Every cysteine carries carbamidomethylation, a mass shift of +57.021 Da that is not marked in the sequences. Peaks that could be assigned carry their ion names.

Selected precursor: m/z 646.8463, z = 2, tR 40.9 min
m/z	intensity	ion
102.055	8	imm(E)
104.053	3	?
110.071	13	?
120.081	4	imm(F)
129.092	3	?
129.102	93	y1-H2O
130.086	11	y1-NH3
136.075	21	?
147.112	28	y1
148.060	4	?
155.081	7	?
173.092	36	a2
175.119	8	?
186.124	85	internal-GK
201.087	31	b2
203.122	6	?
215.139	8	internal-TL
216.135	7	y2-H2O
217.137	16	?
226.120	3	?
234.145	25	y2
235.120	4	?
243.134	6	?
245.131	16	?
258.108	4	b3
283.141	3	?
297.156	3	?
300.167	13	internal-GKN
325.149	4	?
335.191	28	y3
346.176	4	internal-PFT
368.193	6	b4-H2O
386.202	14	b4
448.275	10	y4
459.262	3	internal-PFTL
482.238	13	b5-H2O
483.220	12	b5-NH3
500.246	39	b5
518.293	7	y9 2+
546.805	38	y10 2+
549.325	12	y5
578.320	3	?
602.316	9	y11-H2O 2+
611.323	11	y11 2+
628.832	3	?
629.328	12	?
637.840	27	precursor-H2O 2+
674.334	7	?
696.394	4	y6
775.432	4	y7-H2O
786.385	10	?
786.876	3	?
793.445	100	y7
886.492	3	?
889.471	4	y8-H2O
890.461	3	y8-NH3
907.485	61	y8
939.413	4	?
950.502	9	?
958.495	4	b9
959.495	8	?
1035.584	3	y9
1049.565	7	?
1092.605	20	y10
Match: AEGKNPFTLTSK, 0.99
Formula: C57H93N15O19; Calculated monoisotopic mass: 1291.6772 Da; Mass error: +0.6 ppm; Bonds covered: 11 of 11; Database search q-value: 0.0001

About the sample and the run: Enzymatic digestion was performed using trypsin.